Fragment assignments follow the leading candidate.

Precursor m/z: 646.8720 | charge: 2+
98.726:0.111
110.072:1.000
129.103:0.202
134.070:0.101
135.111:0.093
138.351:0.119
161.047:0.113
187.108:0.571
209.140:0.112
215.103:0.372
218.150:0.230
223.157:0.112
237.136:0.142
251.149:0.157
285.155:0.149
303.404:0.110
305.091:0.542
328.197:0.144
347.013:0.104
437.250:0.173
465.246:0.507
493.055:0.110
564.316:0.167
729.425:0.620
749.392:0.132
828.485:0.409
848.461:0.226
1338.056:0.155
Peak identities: 110.072 immonium H, 729.425 y7, 187.108 a2, 465.246 b4, 828.485 y8, 215.103 b2, 218.150 y2, 848.461 b8, 129.103 y1-H2O, 437.250 a4, 564.316 b5, 251.149 internal LH, 285.155 internal VGQ, 328.197 y6-NH3^2+, 237.136 internal HV, 749.392 b7, 223.157 internal LH-CO, 209.140 internal HV-CO
Potential peptides:
#1 DVLHVGQVVQAK: 0.99
Modifications: none
Chemical formula: C57H97N17O17
Calculated mass: 1291.7248 Da
Error: +3.6 ppm
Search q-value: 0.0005
From protein: Transcription elongation factor Spt6 (SMACR_06525, A0A8S8ZCZ9)
Position in protein: 1139-1150
Order taken from the database: D1-V2, L3-H4, G6-Q7, V9-Q10, A11-K12

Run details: Species sampled: Sordaria macrospora. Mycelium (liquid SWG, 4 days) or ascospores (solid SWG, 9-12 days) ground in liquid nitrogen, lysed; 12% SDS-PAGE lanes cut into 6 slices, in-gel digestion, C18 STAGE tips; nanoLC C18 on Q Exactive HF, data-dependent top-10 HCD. Sample conditions: genotype: wild type; medium: SWG medium. Enzyme: trypsin. The measurements used Q Exactive HF as the mass spectrometer and HCD for fragmentation.